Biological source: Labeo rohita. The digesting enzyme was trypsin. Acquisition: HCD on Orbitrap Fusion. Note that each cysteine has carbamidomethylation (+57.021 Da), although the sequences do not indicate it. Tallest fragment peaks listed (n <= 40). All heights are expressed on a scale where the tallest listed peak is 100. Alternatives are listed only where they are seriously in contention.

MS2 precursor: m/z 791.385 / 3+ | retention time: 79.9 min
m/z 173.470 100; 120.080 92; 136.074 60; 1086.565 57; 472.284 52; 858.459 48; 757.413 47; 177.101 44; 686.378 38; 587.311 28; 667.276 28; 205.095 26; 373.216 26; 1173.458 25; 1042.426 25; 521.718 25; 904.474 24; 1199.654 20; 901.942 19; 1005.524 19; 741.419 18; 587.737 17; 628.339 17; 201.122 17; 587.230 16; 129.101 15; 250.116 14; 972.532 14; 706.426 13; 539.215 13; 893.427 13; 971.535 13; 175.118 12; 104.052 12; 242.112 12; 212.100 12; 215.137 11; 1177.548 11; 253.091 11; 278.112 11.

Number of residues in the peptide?
21 residues in total.

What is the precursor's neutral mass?
2371.133 Da, which is the difference m/z − 1.00728 multiplied by 3.

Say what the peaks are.
175.118 (y1+), 373.216 (y3+), 472.284 (y4+), 587.311 (y5+), 686.378 (y6+), 757.413 (y7+), 858.459 (y8+), 971.535 (y9+), 1086.565 (y10+), 1199.654 (y11+), 253.091 (b2+), 539.215 (b5+), 667.276 (b6+), 1042.426 (b9+), 521.718 (b9++), 1173.458 (b10+), 587.230 (b10++), 215.137 (internal LT), 104.052 (Imm-M), 120.080 (Imm-F), 587.737 (b10++ 13C), 972.532 (y9+ 13C)

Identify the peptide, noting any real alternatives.
DHTNAQFNNMIDLTAVDVPTR
Reliability: firm

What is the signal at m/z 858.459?
The peak at m/z 858.459 is y8+: the last 8 residues (TAVDVPTR), charge 1+.

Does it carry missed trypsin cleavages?
No site was missed.

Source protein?
NADH dehydrogenase [ubiquinone] iron-sulfur protein 3, mitochondrial (H4Q32_001439, A0ABQ8MI59), residues 283 to 303 (other genes whose proteins hold it: 1).